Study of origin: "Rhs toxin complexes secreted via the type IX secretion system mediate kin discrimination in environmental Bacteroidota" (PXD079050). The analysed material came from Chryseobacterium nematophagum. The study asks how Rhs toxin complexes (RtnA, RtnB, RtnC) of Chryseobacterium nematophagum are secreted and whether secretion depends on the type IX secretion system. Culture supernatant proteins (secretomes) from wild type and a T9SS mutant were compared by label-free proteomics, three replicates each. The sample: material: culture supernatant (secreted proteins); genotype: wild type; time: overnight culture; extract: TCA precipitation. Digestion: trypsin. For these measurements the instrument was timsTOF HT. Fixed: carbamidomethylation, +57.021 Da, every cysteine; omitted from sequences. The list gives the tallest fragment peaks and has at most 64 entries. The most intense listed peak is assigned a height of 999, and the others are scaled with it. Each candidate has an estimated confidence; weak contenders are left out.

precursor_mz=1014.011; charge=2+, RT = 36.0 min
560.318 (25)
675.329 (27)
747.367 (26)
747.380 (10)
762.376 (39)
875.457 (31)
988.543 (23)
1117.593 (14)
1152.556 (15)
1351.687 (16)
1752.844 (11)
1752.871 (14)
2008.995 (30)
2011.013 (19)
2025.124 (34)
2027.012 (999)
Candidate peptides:
- FKEAAEAYEILSDEQKR	0.99
Modifications: none; Molecular formula: C89H139N23O31; Monoisotopic mass: 2026.0007 Da; Bonds covered: 7 of 16; Source protein: Chaperone protein DnaJ (dnaJ, A0A3M7TGW4); Protein positions: 47-63; Species: Chryseobacterium nematophagum; Measured neutral mass: 2026.007 Da; Order taken from the database: F1-E6, S12-D13, E14-R17
What each peak is: 560.318 y4 | 747.367 b7 | 762.376 y6 | 875.457 y7 | 988.543 y8 | 1117.593 y9 | 1152.556 b10 | 1351.687 y11 | 2027.012 p